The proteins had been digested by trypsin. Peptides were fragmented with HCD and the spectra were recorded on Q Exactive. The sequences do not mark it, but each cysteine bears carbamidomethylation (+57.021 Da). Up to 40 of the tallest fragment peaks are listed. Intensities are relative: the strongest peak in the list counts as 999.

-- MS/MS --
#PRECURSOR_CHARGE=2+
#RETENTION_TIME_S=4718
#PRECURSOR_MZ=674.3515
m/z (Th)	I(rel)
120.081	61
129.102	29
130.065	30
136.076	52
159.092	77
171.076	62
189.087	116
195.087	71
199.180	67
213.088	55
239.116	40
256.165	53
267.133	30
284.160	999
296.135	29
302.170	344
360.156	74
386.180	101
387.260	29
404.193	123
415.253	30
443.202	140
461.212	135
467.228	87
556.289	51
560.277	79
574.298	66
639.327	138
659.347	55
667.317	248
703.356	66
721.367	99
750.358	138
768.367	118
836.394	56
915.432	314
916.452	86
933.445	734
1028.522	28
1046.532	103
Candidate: STIIPDFIGHTF (confidence 0.99)
Chemical formula: C64H94N14O18 | Theoretical neutral mass: 1346.6871 Da | Error: +1.0 ppm | Matched intensity: 82% | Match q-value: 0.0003 | Termini: one end was not made by the enzyme | Order taken from the database: S1-T2, T11-F12
Peak annotations:
- b3-H2O, 284.160
- y8, 933.445
- b3, 302.170
- y8-H2O, 915.432
- int PDFIGH, 667.317
- y4-H2O, 443.202
- y4, 461.212
- y3, 404.193
- b2, 189.087
- y9, 1046.532
- y3-H2O, 386.180
- y6, 721.367
- y8++, 467.228
- int PDF, 360.156
- int GH, 195.087
- y6-H2O, 703.356
- y5, 574.298
- b2-H2O, 171.076
- immonium F, 120.081
- y7, 836.394
- int PD, 213.088
- y5-H2O, 556.289
- int HT, 239.116
- y2, 267.133
- b4, 415.253
- int GHT, 296.135
- a4, 387.260
- y9-H2O, 1028.522